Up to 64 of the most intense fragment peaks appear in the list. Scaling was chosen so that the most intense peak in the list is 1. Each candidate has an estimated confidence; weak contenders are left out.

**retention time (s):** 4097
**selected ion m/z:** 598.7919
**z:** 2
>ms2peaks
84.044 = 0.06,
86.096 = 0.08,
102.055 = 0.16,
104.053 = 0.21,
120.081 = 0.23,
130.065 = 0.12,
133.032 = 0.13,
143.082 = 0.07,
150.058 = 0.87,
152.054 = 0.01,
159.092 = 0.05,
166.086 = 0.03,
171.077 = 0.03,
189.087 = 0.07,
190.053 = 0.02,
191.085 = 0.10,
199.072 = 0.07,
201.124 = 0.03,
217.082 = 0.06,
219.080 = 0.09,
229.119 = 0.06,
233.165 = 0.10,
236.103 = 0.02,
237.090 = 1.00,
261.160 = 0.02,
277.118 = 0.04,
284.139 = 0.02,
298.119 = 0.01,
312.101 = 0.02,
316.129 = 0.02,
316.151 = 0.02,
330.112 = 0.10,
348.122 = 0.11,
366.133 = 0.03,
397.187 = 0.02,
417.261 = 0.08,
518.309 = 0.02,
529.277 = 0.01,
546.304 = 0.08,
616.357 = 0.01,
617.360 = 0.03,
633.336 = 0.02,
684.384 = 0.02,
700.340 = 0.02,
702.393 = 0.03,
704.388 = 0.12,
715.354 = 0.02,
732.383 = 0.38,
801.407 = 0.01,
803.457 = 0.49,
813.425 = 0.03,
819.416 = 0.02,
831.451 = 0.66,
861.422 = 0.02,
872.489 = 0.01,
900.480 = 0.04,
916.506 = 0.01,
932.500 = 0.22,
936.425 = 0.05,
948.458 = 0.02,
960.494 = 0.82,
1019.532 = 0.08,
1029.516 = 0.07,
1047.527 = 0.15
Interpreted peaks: 150.058 y1, 237.090 y2, 366.133 y3, 936.425 y7, 261.160 b2, 417.261 b3, 546.304 b4, 732.383 b5, 831.451 b6, 960.494 b7, 1047.527 b8, 219.080 y2-18, 348.122 y3-18, 529.277 b4-17, 715.354 b5-17, 1029.516 b8-18, 233.165 a2, 518.309 a4, 704.388 a5, 803.457 a6, 932.500 a7, 1019.532 a8, 189.087 internal ES-28, 199.072 internal ES-18, 201.124 internal VE-28, 217.082 internal ES, 229.119 internal VE, 298.119 internal EW-18, 316.129 internal EW, 316.151 internal VES, 84.044 E-18 immonium, 86.096 L/I immonium, 102.055 E immonium, 104.053 M immonium, 120.081 F immonium, 159.092 W immonium
Best candidate: FLREWVESM, confident
Modified residues: none
Elemental formula: C55H81N13O15S
Theoretical neutral mass: 1195.5696 Da
Matched intensity: 86%
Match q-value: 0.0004
Neutral mass: 1195.569 Da
Order not fixed by the main ion series: F1-L2

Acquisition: The study's record names Homo sapiens and Human immunodeficiency virus 1. Conditions of this sample: strain: CD4.221-C*12:02; material: B lymphoblastoid cells; treatment: HIV-1 NL4-3 PolV472A infection; genotype: virus Pol V472A mutant; time: 3 days post infection; extract: HLA class I peptides (W6/32 immunoprecipitation); fraction: even fraction pool. Was there a digestion step? No, the peptides were measured without protease treatment. The mass spectrometer used for acquisition was Q Exactive HF.